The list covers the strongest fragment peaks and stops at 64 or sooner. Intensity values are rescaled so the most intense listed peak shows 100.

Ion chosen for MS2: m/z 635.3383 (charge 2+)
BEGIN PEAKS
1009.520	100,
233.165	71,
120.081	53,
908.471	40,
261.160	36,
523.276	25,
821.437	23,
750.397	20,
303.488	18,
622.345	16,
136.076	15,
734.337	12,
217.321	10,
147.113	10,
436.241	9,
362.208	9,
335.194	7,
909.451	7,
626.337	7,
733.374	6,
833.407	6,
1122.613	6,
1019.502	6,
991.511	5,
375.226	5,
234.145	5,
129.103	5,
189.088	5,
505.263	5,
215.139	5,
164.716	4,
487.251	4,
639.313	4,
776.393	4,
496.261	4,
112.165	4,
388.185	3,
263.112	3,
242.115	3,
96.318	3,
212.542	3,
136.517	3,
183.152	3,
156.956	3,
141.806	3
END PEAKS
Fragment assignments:
120.08,imm(F)
129.10,y1-H2O
147.11,y1
189.09,int. TS
215.14,int. LT
233.17,a2
234.15,y2
261.16,b2
335.19,y3
362.21,b3
388.19,int. TSAQ
436.24,y4
496.26,y10-H2O²⁺
505.26,y10²⁺
523.28,y5
622.35,y6
626.34,precursor-H2O²⁺
733.37,y7-NH3
750.40,y7
821.44,y8
908.47,y9
991.51,y10-H2O
1009.52,y10
1019.50,b10-NH3
1122.61,y11
Shortlist:
#1 FLTSAQVSTTSK - 0.99
Mods: none
Chemical formula: C55H92N14O20
Theoretical neutral mass: 1268.6612 Da
Precursor mass error: +0.6 ppm
Share of listed intensity explained: 80%
Bond coverage: 11 of 11
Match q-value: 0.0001
Protein match: AP-1 complex subunit gamma (AP-1gamma, Q7KVR8)
Location: 562-573
Measured neutral mass: 1268.662 Da

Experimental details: The sample analysed here came from Drosophila melanogaster. Cells were separated with a subcellular protein fractionation kit with an adapted MNase step, then digested by iST with SP3. Peptides were run on nanoLC C18 with a 50-min gradient and DDA on a Q Exactive HF or Orbitrap Exploris 480. Enzymatic digestion was performed using trypsin. MS2 spectra: HCD, acquired on Q Exactive HF.